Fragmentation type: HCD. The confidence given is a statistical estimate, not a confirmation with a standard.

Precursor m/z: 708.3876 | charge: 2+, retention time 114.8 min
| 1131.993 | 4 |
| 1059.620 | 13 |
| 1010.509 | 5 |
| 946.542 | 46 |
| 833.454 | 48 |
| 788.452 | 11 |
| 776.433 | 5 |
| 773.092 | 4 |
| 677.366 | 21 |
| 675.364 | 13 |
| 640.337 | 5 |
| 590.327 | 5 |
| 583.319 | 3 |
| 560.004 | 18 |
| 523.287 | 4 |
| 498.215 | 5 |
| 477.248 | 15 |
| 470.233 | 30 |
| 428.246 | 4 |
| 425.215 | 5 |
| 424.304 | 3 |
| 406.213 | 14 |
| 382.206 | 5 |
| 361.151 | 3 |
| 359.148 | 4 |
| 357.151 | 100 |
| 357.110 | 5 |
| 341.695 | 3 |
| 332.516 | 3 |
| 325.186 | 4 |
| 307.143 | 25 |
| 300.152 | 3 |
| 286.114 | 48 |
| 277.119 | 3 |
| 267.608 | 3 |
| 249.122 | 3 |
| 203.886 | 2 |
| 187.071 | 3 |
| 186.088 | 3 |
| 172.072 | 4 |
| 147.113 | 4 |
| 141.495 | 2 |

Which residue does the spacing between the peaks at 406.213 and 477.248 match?
The interval measures 71.035 and matches alanine (A), residue mass 71.037.

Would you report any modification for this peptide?
Yes. Modification list: carbamylation on the N-terminus and carbamidomethylation on C13.

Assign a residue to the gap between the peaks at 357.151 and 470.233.
Delta = 113.082; match: leucine or isoleucine (L/I) (residue mass 113.084).

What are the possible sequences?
{"[Carbamyl]-GANAILGVSLAVC[Carbamidomethyl]K": 0.99}

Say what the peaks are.
147.113 (y1) | 172.072 (b2) | 186.088 (int AN) | 286.114 (b3) | 307.143 (y2) | 357.151 (b4) | 406.213 (y3) | 470.233 (b5) | 477.248 (y4) | 583.319 (b6) | 590.327 (y5) | 640.337 (b7) | 677.366 (y6) | 776.433 (y7) | 833.454 (y8) | 946.542 (y9) | 1059.620 (y10)

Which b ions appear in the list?
b2, b3, b4, b5, b6 and b7.